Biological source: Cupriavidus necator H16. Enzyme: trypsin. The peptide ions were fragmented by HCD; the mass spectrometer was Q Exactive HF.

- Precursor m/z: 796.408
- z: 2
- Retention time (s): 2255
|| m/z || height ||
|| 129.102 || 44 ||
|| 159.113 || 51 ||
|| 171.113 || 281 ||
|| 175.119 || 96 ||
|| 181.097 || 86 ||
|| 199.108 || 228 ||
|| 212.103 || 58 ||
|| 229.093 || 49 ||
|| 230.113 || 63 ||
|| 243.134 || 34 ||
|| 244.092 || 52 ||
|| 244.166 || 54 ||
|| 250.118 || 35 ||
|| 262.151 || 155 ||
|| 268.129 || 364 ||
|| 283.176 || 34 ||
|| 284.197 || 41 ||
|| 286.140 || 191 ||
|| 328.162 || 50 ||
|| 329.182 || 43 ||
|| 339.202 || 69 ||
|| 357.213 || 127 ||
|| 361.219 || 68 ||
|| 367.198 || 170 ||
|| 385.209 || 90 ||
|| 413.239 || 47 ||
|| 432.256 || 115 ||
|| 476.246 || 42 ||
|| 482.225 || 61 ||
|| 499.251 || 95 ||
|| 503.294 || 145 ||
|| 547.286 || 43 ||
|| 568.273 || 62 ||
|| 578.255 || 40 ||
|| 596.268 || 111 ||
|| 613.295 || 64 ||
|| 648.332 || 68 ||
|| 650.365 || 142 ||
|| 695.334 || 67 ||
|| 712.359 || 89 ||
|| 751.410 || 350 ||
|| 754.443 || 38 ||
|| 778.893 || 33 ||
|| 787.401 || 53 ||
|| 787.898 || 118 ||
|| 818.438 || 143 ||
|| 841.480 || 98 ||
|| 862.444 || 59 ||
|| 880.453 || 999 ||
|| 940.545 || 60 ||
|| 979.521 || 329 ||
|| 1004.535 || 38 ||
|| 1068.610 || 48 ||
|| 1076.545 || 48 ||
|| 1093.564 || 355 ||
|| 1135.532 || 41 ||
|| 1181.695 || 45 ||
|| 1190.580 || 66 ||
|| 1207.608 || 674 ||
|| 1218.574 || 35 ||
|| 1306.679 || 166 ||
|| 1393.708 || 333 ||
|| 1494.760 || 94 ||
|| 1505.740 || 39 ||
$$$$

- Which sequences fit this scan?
  PTSVNNVETFAAVSR
How sure: 99%
Alternatives: nothing close

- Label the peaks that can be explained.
  m/z 175.119: y1
m/z 262.151: y2
m/z 361.219: y3
m/z 432.256: y4
m/z 503.294: y5
m/z 650.365: y6
m/z 751.410: y7
m/z 880.453: y8
m/z 979.521: y9
m/z 1093.564: y10
m/z 547.286: y10++
m/z 1207.608: y11
m/z 1306.679: y12
m/z 1393.708: y13
m/z 1494.760: y14
m/z 199.108: b2
m/z 286.140: b3
m/z 385.209: b4
m/z 499.251: b5
m/z 613.295: b6
m/z 712.359: b7
m/z 862.444: y8-H2O
m/z 1076.545: y10-NH3
m/z 1190.580: y11-NH3
m/z 181.097: b2-H2O
m/z 268.129: b3-H2O
m/z 367.198: b4-H2O
m/z 482.225: b5-NH3
m/z 596.268: b6-NH3
m/z 695.334: b7-NH3
m/z 171.113: a2
m/z 357.213: a4
m/z 787.401: precursor-H2O++
m/z 787.898: precursor-NH3++
m/z 229.093: internal NN
m/z 328.162: internal VNN
m/z 329.182: internal AAVS